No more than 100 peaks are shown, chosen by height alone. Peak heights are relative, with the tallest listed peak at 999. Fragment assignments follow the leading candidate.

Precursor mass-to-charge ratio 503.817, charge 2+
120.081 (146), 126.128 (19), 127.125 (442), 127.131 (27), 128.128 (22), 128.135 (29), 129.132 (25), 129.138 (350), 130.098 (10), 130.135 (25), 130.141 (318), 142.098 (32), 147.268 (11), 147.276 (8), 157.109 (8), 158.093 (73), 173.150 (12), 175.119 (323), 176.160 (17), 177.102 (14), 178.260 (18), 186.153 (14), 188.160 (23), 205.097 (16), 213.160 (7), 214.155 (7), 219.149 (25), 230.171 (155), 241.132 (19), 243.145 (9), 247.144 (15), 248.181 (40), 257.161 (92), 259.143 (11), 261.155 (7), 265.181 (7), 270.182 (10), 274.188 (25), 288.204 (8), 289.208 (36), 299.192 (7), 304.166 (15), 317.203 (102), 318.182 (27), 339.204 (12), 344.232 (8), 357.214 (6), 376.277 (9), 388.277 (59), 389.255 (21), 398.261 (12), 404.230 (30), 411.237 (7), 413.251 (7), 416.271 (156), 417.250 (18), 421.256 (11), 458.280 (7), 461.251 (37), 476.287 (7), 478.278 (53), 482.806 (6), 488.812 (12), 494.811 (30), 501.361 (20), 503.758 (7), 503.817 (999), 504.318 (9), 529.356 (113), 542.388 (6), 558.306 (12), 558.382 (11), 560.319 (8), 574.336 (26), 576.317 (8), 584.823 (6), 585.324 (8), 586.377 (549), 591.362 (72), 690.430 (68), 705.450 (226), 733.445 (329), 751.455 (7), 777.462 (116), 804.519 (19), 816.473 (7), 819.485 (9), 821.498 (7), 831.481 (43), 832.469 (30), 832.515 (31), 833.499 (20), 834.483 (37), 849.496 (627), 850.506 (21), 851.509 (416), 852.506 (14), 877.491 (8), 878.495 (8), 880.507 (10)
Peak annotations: immonium F (120.08); tag reporter (126.13); tag reporter (127.13); tag reporter (127.13); tag reporter (128.13); tag reporter (128.14); tag reporter (129.13); tag reporter (129.14); tag reporter (130.14); tag reporter (130.14); y1-H2O (157.11); y1-NH3 (158.09); y1 (175.12); internal GF-CO (177.10); internal GF (205.10); internal VL (213.16); internal FV-CO (219.15); intact tag (230.17); internal FV (247.14); y2-NH3 (257.16); internal VLG (270.18); y2 (274.19); a1 (289.21); internal GFV (304.17); b1 (317.20); internal LGF (318.18); a2 (388.28); b2-H2O (398.26); y3-NH3 (404.23); b2 (416.27); internal VLGF (417.25); y3 (421.26); y4-NH3 (461.25); y4 (478.28); p-H2O(2+) (494.81); a3 (501.36); p(2+) (503.82); p(2+)+i (504.32); b3 (529.36); a4 (558.38); y5-NH3 (574.34); b4 (586.38); y5 (591.36); y6 (690.43); a5 (705.45); b5 (733.45); a6 (804.52); b6 (832.52)
ID: [TMT6plex]-SVLGFVR
Confidence: confident, 99%
Modifications: a TMT 6/10/11-plex tag on the N-terminus
Molecular formula: C44[13C]4H80N11[15N]O11
Theoretical neutral mass: 1005.6174 Da
Intensity explained: 74%
Bonds covered: 6 of 6
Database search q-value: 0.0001

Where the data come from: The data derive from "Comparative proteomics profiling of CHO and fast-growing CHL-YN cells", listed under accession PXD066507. Species of origin: Cricetulus griseus. Sample conditions: tmt channels: CHO-K1-IgG cells, CHL-YN-IgG cells, lung tissue (triplicates); fraction: 24. The peptides result from digestion with trypsin. The fragmentation method was HCD, and the measurements were made on Orbitrap Fusion Lumos.